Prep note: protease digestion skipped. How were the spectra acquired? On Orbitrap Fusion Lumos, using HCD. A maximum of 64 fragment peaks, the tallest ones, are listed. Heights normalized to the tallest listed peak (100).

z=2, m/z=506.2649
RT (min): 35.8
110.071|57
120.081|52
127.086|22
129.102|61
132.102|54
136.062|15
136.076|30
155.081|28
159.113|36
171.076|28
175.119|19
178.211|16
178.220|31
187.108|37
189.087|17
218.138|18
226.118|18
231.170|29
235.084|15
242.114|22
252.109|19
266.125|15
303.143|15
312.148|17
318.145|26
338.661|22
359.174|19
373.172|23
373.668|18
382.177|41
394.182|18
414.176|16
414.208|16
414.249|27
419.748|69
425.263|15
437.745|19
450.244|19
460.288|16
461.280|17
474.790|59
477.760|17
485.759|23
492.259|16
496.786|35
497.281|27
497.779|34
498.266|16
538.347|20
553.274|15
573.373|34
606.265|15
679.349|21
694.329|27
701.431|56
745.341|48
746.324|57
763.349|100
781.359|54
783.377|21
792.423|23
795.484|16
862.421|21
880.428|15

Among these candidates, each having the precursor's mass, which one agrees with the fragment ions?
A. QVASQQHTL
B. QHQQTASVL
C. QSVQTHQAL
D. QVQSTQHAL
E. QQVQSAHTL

Selected: B, QHQQTASVL. Compare the matched b and y ions: 3 for A, 8 for B, 2 for C, 2 for D and 2 for E.

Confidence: 0.99
Assignments:
immonium H 110.071
y(1) 132.102
y(2) 231.170
b(2) 266.125
b(5)-H2O(2+) 303.143
b(5)(2+) 312.148
b(6)-H2O(2+) 338.661
b(7)-H2O(2+) 382.177
b(3) 394.182
b(5)-NH3 606.265
b(6) 694.329
b(7)-H2O 763.349
b(7) 781.359
b(8)-H2O 862.421
b(8) 880.428